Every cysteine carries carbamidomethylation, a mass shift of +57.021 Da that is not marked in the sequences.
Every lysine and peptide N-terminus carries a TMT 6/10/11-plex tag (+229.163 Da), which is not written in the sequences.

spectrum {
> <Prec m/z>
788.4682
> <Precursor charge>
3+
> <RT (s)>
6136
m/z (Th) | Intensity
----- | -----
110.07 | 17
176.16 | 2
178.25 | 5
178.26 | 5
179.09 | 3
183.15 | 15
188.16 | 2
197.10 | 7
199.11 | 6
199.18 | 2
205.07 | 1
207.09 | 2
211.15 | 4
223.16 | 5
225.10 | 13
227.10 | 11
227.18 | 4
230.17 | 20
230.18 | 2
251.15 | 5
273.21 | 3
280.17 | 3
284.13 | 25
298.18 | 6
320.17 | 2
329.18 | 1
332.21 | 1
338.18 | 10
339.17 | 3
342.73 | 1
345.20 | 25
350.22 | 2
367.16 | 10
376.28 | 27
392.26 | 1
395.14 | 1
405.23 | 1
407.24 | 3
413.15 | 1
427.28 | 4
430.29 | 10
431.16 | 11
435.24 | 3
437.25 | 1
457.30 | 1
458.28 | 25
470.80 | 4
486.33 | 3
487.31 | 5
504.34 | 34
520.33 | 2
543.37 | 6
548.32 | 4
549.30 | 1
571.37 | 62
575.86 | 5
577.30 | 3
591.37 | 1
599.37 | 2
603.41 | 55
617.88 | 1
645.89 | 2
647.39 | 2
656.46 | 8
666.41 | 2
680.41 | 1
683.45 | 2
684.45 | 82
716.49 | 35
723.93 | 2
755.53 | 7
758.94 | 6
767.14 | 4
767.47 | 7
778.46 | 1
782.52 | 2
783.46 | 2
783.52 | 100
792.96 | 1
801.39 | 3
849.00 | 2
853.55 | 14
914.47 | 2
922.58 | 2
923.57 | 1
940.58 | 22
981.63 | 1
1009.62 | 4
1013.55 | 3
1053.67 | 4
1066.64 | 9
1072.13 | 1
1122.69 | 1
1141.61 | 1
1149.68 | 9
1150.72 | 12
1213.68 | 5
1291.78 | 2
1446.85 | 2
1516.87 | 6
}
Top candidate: DILIVPEGM(+15.99)PISHLVQK (confidence 0.99)
Modifications: oxidation on M9
Elemental formula: C102[13C]8H185N23[15N]2O29S
Theoretical neutral mass: 2362.3700 Da
Explained intensity: 89%
Bonds covered: 15 of 16
From protein: Uncharacterized protein (Dhaf_3277, B8G2E5)
Taxon: Desulfitobacterium hafniense
Precursor neutral mass: 2362.383 Da
Peak identities:
110.07  imm. H
183.15  PI-CO internal
197.10  SH-CO internal
199.11  PE-CO internal
199.18  IL-CO internal
205.07  GM(+15.99) internal
207.09  SH-H2O internal
211.15  PI internal
223.16  HL-CO internal
225.10  SH internal
227.10  PE internal
227.18  IL internal
230.17  tag ion
251.15  HL internal
280.17  PIS-H2O internal
284.13  PEG internal
298.18  PIS internal
320.17  ISH-H2O internal
338.18  ISH internal
345.20  b1
350.22  HLV internal
376.28  y1
427.28  y5^2
430.29  a2
431.16  PEGM(+15.99) internal
435.24  PISH internal
437.25  SHLV internal
458.28  b2
470.80  y6^2
486.33  y2-H2O
487.31  y2-NH3
504.34  y2
543.37  a3
548.32  PISHL internal
571.37  b3
575.86  y8^2
603.41  y3
647.39  PISHLV internal
656.46  a4
684.45  b4
716.49  y4
755.53  a5
767.14  prec-CH4SO^3
767.47  prec-CH4SO^3+i
783.52  b5
853.55  y5
922.58  y6-H2O
940.58  y6
981.63  a7
1009.62  b7
1053.67  y7
1066.64  b8
1149.68  b9-CH4SO
1150.72  y8
1213.68  b9
1446.85  b12-CH4SO
1516.87  y12-CH4SO

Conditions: Sampled organism(s): Desulfitobacterium hafniense DCB-2. Proteins were proteolysed with trypsin. For these measurements the instrument was Orbitrap Fusion Lumos and fragmentation was done by HCD.